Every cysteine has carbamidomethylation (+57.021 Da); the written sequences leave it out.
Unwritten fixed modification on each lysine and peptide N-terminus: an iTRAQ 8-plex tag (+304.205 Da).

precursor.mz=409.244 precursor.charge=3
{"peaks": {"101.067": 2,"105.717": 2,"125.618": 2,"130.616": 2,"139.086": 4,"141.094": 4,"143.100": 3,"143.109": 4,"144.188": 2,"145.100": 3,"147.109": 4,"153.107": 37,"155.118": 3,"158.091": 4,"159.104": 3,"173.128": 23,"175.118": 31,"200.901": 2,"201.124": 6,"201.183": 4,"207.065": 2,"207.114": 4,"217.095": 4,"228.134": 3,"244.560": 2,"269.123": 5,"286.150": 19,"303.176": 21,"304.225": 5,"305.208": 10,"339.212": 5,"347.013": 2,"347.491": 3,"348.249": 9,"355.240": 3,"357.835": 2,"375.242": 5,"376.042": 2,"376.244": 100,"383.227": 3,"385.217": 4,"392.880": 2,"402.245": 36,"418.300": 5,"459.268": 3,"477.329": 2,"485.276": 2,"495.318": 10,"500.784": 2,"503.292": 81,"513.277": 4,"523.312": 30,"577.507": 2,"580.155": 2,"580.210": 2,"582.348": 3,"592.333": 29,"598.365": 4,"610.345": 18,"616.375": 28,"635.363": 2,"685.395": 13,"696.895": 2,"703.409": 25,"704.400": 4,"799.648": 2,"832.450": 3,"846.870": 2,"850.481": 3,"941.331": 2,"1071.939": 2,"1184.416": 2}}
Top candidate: AFSLTVQR, probability 99%
PTMs: only the fixed ones
Formula: C48[13C]7H92N15[15N]O15
Bonds covered: 7 of 7
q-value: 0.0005
Protein match: Large ribosomal subunit protein eL24-related N-terminal domain-containing protein (PHATRDRAFT_19152, B7FUP5)
Species: Phaeodactylum tricornutum
Residues whose order the peaks leave open: none
What each peak is:
175.118	y1+
303.176	y2+
402.245	y3+
503.292	y4+
616.375	y5+
703.409	y6+
850.481	y7+
376.244	b1+
523.312	b2+
610.345	b3+
158.091	y1-NH3+
286.150	y2-NH3+
385.217	y3-NH3+
485.276	y4-H2O+
598.365	y5-H2O+
685.395	y6-H2O+
592.333	b3-H2O+
348.249	a1+
495.318	a2+
582.348	a3+
173.128	SL-CO internal
201.124	SL internal
228.134	VQ internal

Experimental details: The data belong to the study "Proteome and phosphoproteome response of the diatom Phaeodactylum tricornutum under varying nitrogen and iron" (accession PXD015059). Biological source: Phaeodactylum tricornutum. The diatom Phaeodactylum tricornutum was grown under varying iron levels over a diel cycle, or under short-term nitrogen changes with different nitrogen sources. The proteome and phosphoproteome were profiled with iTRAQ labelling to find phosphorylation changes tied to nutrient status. Experimental condition: material: cells. Proteolysis: trypsin. Data were collected on LTQ Orbitrap Velos.